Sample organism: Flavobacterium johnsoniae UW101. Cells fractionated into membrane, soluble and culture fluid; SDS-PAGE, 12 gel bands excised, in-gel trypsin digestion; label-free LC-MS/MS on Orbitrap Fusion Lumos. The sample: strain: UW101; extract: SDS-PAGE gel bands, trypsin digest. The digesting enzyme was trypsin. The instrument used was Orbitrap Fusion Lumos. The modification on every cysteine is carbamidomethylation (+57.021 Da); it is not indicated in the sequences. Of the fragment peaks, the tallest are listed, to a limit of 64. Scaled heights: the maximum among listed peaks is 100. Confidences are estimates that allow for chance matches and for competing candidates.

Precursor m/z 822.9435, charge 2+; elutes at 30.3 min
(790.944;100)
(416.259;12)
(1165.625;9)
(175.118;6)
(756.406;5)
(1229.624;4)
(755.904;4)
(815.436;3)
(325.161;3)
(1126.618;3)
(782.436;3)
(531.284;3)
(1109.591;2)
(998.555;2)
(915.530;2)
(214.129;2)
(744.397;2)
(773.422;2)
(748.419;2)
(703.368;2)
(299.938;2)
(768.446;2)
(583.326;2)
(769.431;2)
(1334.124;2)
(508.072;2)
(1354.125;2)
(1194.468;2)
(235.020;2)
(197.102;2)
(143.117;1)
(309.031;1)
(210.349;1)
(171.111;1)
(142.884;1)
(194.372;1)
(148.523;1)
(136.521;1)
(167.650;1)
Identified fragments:
y1: 175.118
y4: 416.259
y5: 531.284
y7: 703.368
y9: 915.530
b2: 214.129
b5: 583.326
b11: 1229.624
y10-CH4SO: 998.555
y11-CH4SO: 1126.618
b2-NH3: 197.102
b3-NH3: 325.161
b11-CH4SO: 1165.625
parent-CH4SO++: 790.944
First choice: GRQIQM(+15.99)LVATDVAAR - 99%
Bonds covered: 7 of 14
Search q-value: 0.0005
Protein match: RNA helicase (Fjoh_2402, A5FH88)
Organism: Flavobacterium johnsoniae